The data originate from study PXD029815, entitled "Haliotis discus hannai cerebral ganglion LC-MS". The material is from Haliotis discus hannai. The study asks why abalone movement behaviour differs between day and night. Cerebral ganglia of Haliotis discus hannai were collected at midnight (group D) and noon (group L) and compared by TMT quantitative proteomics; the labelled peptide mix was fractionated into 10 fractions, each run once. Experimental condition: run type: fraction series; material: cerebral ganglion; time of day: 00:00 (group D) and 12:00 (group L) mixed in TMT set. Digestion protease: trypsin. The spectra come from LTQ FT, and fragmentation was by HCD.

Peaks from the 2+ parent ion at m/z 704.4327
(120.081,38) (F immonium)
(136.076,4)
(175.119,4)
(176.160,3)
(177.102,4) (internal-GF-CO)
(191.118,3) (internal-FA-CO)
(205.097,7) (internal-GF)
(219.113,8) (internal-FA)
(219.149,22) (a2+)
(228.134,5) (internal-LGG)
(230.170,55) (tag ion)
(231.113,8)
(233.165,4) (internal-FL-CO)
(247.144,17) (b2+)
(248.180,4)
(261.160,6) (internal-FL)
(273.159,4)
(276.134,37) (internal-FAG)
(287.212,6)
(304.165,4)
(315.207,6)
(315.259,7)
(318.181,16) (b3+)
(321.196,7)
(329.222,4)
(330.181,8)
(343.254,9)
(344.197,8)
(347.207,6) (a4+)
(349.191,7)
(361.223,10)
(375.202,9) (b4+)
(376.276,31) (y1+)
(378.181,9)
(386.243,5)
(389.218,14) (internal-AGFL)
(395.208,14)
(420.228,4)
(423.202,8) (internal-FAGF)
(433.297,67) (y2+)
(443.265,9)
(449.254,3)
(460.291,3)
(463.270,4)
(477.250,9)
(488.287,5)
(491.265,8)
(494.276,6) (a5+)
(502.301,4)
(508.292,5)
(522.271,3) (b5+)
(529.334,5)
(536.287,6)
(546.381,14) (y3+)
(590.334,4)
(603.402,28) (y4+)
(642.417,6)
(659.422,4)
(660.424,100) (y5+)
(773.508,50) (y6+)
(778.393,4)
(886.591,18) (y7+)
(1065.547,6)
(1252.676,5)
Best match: VFAGFLLGGIGK[+229.1629] (prob. 0.99)
PTMs: a TMT 6/10/11-plex tag on K12 | Chemical formula: C66[13C]4H111N14[15N]O15 | Error: +1.4 ppm | Matched intensity: 72% | Cleavages seen: 10 of 11 | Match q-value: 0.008